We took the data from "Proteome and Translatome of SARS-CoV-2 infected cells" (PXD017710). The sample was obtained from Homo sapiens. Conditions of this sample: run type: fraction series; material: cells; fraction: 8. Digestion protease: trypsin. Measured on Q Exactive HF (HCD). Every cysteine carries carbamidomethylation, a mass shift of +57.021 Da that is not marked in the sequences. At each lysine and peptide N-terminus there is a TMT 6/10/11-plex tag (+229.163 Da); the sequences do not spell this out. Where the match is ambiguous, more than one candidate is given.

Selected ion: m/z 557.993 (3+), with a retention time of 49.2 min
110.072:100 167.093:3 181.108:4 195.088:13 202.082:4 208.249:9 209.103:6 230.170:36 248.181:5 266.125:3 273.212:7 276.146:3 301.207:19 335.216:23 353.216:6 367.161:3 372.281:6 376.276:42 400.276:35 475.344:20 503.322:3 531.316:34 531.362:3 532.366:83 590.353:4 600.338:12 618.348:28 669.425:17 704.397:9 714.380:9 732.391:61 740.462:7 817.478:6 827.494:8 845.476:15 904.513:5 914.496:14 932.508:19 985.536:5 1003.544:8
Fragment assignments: immonium H = 110.072 | int HG-CO = 167.093 | int AH-CO = 181.108 | int HG = 195.088 | int SN = 202.082 | int AH = 209.103 | intact tag = 230.170 | int AHG = 266.125 | a1 = 273.212 | b1 = 301.207 | y4++ = 335.216 | a2 = 372.281 | y1 = 376.276 | b2 = 400.276 | y2 = 475.344 | a3 = 503.322 | b3 = 531.316 | y3 = 532.366 | a4 = 590.353 | b4-H2O = 600.338 | b4 = 618.348 | y4 = 669.425 | a5 = 704.397 | b5-H2O = 714.380 | b5 = 732.391 | y5 = 740.462 | a6 = 817.478 | y6 = 827.494 | b6 = 845.476 | a7 = 904.513 | b7-H2O = 914.496 | b7 = 932.508 | b8-H2O = 985.536 | b8 = 1003.544
Plausible peptides:
1. AVMSNLSAHGVK (99%)
Mods: only the fixed ones
Monoisotopic mass: 1670.9544 Da
Intensity explained: 96%
Bonds covered: 11 of 11
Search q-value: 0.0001
Protein's organism: Homo sapiens
Precursor neutral mass: 1670.957 Da